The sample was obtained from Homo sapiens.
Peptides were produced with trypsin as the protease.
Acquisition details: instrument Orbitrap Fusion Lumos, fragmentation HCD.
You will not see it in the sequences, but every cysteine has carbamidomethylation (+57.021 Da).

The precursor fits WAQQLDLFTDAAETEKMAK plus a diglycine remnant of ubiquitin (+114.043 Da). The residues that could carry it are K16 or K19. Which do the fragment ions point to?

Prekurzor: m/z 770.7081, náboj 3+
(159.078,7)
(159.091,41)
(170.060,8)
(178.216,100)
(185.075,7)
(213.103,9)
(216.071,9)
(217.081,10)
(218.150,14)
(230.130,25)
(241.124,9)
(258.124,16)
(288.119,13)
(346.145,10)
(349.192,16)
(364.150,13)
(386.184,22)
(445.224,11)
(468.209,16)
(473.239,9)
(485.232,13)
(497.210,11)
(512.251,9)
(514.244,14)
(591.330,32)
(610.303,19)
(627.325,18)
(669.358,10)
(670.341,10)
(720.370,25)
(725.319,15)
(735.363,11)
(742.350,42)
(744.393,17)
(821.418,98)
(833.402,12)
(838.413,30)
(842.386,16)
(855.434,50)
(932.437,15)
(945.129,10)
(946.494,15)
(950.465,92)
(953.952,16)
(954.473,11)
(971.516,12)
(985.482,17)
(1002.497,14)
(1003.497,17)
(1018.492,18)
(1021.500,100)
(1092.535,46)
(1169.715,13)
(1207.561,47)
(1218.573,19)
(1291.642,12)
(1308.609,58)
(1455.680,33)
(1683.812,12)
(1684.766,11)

K16 is the modified position, so the peptide reads WAQQLDLFTDAAETEK[+114.0429]MAK. There is a fit between y2 at 218.150 and y3 at 349.192 and K16, and none between y2 at 218.150 and y3 at 349.192 and K19.

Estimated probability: 99%
Ion assignments: 218.150 -> y2 | 349.192 -> y3 | 591.330 -> y4 | 720.370 -> y5 | 821.418 -> y6 | 950.465 -> y7 | 1021.500 -> y8 | 1092.535 -> y9 | 1207.561 -> y10 | 1308.609 -> y11 | 1455.680 -> y12 | 258.124 -> b2 | 386.184 -> b3 | 514.244 -> b4 | 627.325 -> b5 | 742.350 -> b6 | 855.434 -> b7 | 1002.497 -> b8 | 1218.573 -> b10 | 1003.497 -> y8-18 | 833.402 -> y14-18(2+) | 1018.492 -> y17-17(2+) | 497.210 -> b4-17 | 610.303 -> b5-17 | 725.319 -> b6-17 | 838.413 -> b7-17 | 985.482 -> b8-17 | 230.130 -> a2 | 217.081 -> int(TD) | 288.119 -> int(TDA) | 364.150 -> int(FTD) | 445.224 -> int(K[+114.0429]MA) | 473.239 -> int(TEK[+114.0429]) | 485.232 -> int(QQLD) | 159.091 -> imm. W